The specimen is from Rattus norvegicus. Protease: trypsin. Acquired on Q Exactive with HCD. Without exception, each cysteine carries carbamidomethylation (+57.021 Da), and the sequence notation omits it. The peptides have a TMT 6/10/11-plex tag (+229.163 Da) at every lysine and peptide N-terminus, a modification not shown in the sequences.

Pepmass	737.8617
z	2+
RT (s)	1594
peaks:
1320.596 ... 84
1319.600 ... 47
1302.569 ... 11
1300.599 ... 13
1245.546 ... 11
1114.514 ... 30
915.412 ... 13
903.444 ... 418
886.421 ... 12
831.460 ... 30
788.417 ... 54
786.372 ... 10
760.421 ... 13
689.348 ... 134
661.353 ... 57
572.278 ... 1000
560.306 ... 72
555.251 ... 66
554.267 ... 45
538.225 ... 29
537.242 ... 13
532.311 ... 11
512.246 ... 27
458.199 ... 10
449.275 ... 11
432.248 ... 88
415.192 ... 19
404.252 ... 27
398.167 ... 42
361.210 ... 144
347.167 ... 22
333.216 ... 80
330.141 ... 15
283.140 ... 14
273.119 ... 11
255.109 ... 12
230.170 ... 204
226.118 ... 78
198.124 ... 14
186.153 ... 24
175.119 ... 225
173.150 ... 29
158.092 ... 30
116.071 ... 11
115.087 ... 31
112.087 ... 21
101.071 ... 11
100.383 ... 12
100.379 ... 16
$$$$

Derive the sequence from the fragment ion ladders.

The precursor at m/z 737.8617 with charge 2+ has a neutral mass of 1473.709 Da.

For the y series, read from the C-terminus and start from water plus a proton (19.018):
y1 175.119: +156.101 = R
y3 347.167: +172.048 = a gap that fits D + G (order open)
y5 572.278: +225.111 = a gap that fits P + Q (order open)
y7 786.372: +214.094 = a gap that fits D + V (order open)
y8 915.412: +129.040 = E
y10 1114.514: +199.102 = a gap that fits A + Q (order open)
Spacing between the final y ion and MH+: 360.20 = M with the terminal +229.16

b ladder, starting at 1.007 for a proton, read from the N-terminus:
b1 361.210: +360.203 = M with the terminal +229.16
b2 432.248: +71.038 = A
b3 560.306: +128.058 = Q
b4 689.348: +129.042 = E
b5 788.417: +99.069 = V
b6 903.444: +115.027 = D
b ion 1300.599: +397.155 = a gap that this step does not resolve
Last b -> MH+ - H2O (whole peptide): 156.11 = R

Together the steps give MAQEVD[225.111][172.048]R, with each open stretch written as its mass.

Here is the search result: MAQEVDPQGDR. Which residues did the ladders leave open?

225.111 = PQ (calculated 225.111)
172.048 = GD (calculated 172.048)
Total: 1473.708 Da calculated, 1473.709 Da from the precursor.

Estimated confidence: 99%
Annotation: Q immonium = 101.071; R-NH3 immonium = 112.087; y1-NH3 = 158.092; y1 = 175.119; PQ-CO internal = 198.124; PQ internal = 226.118; whole tag = 230.170; y2-NH3 = 273.119; PQG internal = 283.140; y3-NH3 = 330.141; a1 = 333.216; y3 = 347.167; b1 = 361.210; DPQG internal = 398.167; a2 = 404.252; b2 = 432.248; y4-NH3 = 458.199; a3 = 532.311; y5-H2O = 554.267; y5-NH3 = 555.251; b3 = 560.306; y5 = 572.278; a4 = 661.353; b4 = 689.348; a5 = 760.421; y7 = 786.372; b5 = 788.417; b6-NH3 = 886.421; b6 = 903.444; y8 = 915.412; y10 = 1114.514; b10 = 1300.599